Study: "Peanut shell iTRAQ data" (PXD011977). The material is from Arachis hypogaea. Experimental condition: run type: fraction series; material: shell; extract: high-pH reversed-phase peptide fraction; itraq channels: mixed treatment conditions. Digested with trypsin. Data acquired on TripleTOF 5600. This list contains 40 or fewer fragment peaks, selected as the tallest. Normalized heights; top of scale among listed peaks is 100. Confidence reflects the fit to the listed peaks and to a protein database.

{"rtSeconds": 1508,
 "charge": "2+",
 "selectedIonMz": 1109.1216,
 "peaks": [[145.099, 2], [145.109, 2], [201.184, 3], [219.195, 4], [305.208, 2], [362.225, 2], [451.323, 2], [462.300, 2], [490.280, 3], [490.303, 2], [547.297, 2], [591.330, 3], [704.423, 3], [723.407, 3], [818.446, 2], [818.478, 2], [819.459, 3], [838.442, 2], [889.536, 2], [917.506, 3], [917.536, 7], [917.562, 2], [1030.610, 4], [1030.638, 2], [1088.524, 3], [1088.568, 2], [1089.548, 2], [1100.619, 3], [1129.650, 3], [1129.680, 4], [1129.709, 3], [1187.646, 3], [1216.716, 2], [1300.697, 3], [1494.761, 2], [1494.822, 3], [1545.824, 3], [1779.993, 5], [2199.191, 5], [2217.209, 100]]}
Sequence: [iTRAQ8plex]-GQTLNVLVSYDANSK[iTRAQ8plex] - secure
PTMs: an iTRAQ 8-plex tag on the N-terminus and an iTRAQ 8-plex tag on K15
Chemical formula: C83[13C]14H161N25[15N]2O31
Calculated monoisotopic mass: 2216.2262 Da
Precursor mass error: +1.1 ppm
Matched intensity: 21%
Backbone bonds with an ion: 10 of 14
Precursor neutral mass: 2216.229 Da
Termini: one end was not made by the enzyme
Peak assignments: 917.536 [b6] | 1030.610 [b7] | 1129.680 [b8] | 1300.697 [y9] | 1494.822 [b11] | 1100.619 [precursor-NH3^2] | 591.330 [b3] | 704.423 [b4] | 1088.568 [y7] | 818.478 [b5] | 889.536 [a6] | 451.323 [y1] | 838.442 [y5] | 462.300 [a2] | 1216.716 [b9]